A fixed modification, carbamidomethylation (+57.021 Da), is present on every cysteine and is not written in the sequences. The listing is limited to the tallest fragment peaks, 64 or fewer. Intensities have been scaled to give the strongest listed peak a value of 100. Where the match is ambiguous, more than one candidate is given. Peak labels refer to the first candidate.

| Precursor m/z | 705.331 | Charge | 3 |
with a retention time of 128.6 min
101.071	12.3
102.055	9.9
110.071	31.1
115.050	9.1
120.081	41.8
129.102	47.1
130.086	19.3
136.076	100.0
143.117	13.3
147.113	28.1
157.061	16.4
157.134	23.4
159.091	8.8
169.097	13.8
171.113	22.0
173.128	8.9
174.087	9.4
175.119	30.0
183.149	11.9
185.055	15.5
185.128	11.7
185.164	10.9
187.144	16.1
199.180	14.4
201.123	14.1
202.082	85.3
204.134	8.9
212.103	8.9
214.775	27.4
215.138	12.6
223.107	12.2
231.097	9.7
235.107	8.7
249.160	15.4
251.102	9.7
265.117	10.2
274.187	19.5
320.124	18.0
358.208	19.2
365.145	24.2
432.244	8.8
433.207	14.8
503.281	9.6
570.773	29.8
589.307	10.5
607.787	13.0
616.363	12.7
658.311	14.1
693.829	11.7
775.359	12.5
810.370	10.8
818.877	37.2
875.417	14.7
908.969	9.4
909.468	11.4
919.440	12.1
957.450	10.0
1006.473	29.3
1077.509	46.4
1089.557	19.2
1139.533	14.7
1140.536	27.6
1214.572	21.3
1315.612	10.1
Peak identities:
ion	m/z
y1 +R	175.119
y2 +V	274.187
y4 +WE	589.307
y6 +W[Oxidation]Q	919.440
y7 +S	1006.473
y8 +A	1077.509
y9 +H	1214.572
y9^2	607.787
y10 +T	1315.612
y10^2	658.311
y11^2 +A	693.829
y12^2 +Y	775.359
y13^2 +S	818.877
y14^2 +I	875.417
b2 +SN	202.082
b3 +Y	365.145
y13-NH3^2	810.370
b2-NH3	185.055
a2	174.087
internal-IS-CO	173.128
internal-IS	201.123
internal-SY-CO	223.107
internal-YA	235.107
internal-SY	251.102
immonium Q	101.071
immonium E	102.055
immonium H	110.071
immonium Y	136.076
immonium W	159.091
Peptide: SNYISYATHASW[Oxidation]QWEVR
Confidence: medium
Precursor neutral mass: 2112.971 Da

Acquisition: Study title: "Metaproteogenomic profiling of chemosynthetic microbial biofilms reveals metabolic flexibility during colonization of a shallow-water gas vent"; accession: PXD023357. Recorded for this sample: organism: microbial mat metagenome (Epsilon- and Gammaproteobacteria); material: filamentous microbial biofilm; setting: shallow-water marine gas vent, about 3 m depth; extract: total protein, Laemmli buffer and urea, in-gel trypsin digest; method: label-free nanoLC-MS/MS, C18, Q Exactive HF, data-dependent acquisition. The digesting enzyme was trypsin.